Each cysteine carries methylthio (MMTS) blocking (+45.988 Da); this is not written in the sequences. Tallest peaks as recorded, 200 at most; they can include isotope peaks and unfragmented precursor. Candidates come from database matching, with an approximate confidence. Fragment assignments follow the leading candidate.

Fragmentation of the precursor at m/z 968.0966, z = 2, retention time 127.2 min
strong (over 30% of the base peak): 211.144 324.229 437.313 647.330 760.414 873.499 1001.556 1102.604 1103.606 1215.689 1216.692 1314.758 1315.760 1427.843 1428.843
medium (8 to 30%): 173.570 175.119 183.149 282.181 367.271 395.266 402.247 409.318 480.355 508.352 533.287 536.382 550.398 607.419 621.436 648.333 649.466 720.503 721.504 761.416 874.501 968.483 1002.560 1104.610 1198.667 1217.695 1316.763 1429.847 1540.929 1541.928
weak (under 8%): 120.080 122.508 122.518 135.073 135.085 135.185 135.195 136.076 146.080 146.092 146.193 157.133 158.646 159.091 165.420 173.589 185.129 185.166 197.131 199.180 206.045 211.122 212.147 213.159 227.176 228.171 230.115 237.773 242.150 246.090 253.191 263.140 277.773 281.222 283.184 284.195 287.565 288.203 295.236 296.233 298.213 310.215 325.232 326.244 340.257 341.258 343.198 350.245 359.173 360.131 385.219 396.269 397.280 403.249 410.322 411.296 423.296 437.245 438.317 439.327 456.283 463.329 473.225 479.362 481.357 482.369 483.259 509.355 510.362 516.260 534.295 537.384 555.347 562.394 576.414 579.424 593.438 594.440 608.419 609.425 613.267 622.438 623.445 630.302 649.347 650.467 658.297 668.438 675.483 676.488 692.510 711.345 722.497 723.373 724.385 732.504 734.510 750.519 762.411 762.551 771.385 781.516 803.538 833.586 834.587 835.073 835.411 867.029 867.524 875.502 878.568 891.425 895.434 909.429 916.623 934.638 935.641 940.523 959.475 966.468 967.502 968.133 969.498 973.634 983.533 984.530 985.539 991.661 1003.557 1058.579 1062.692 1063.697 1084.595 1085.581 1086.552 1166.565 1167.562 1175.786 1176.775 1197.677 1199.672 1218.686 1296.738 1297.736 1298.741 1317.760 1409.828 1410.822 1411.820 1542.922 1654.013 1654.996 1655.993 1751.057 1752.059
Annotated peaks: 175.119 = y1 +R, 288.203 = y2 +L, 402.247 = y3 +N, 533.287 = y4 +M, 647.330 = y5 +N, 760.414 = y6 +I, 873.499 = y7 +L, 1001.556 = y8 +Q, 1102.604 = y9 +T, 1215.689 = y10 +L, 1314.758 = y11 +V, 1427.843 = y12 +L, 1540.929 = y13 +L, 1654.013 = y14 +L, 1751.057 = y15 +P, 185.129 = b2 +LA, 282.181 = b3 +P, 395.266 = b4 +L, 508.352 = b5 +L, 621.436 = b6 +L, 720.503 = b7 +V, 833.586 = b8 +L, 934.638 = b9 +T, 1062.692 = b10 +Q, 1175.786 = b11 +L, 385.219 = y3-NH3, 516.260 = y4-NH3, 630.302 = y5-NH3, 984.530 = y8-NH3, 1084.595 = y9-H2O, 1085.581 = y9-NH3, 1197.677 = y10-H2O, 1198.667 = y10-NH3, 1296.738 = y11-H2O, 1297.736 = y11-NH3, 1409.828 = y12-H2O, 1410.822 = y12-NH3, 867.029 = y15-H2O++, 916.623 = b9-H2O, 157.133 = a2, 367.271 = a4, 480.355 = a5, 593.438 = a6, 692.510 = a7, 183.149 = internal PL-CO, 185.166 = internal LV-CO, 199.180 = internal LL-CO, 211.144 = internal PL, 213.159 = internal LV, 227.176 = internal LL, 230.115 = internal TQ, 242.150 = internal QL, 246.090 = internal NM, 324.229 = internal PLL, 326.244 = internal LLV, 340.257 = internal LLL, 343.198 = internal LTQ, 359.173 = internal INM, 360.131 = internal NMN, 437.313 = internal PLLL, 439.327 = internal LLLV, 456.283 = internal LTQL, 536.382 = internal PLLLV, 649.466 = internal PLLLVL, 212.147 = internal PL isotope, 283.184 = b3 isotope, 325.232 = internal PLL isotope, 396.269 = b4 isotope, 403.249 = y3 isotope, 438.317 = internal PLLL isotope, 481.357 = a5 isotope, 509.355 = b5 isotope, 510.362 = b5 2nd isotope, 534.295 = y4 isotope, 537.384 = internal PLLLV isotope, 594.440 = a6 isotope, 622.438 = b6 isotope, 623.445 = b6 2nd isotope, 648.333 = y5 isotope, 650.467 = internal PLLLVL isotope, 721.504 = b7 isotope, 761.416 = y6 isotope, 834.587 = b8 isotope, 867.524 = y15-H2O++ isotope, 874.501 = y7 isotope, 875.502 = y7 2nd isotope, 935.641 = b9 isotope, 985.539 = y8-NH3 isotope, 1002.560 = y8 isotope, 1003.557 = y8 2nd isotope, 1063.697 = b10 isotope, 1103.606 = y9 isotope, 1104.610 = y9 2nd isotope, 1199.672 = y10-NH3 isotope, 1216.692 = y10 isotope, 1217.695 = y10 2nd isotope, 1298.741 = y11-NH3 isotope, 1315.760 = y11 isotope, 1316.763 = y11 2nd isotope, 1317.760 = y11 3rd isotope, 1411.820 = y12-NH3 isotope, 1428.843 = y12 isotope, 1429.847 = y12 2nd isotope, 1541.928 = y13 isotope, 1542.922 = y13 2nd isotope, 1752.059 = y15 isotope
Matches:
* LAPLLLVLTQLINMNLR - 0.99
Mods: none; Molecular formula: C89H159N23O22S; Calculated mass: 1934.1751 Da; Matched intensity: 83%; Backbone bonds with an ion: 15 of 16; Protein's organism: Mus musculus; Neutral mass: 1934.179 Da

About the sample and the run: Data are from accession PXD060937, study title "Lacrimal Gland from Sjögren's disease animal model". Organism of origin: Mus musculus. Conditions of this sample: material: lacrimal gland; strain: BALB/c; health: healthy control; time: 38 weeks of age; extract: urea lysate, S-Trap tryptic digest. Digestion: trypsin. For these measurements the instrument was Orbitrap Fusion ETD and fragmentation was done by HCD.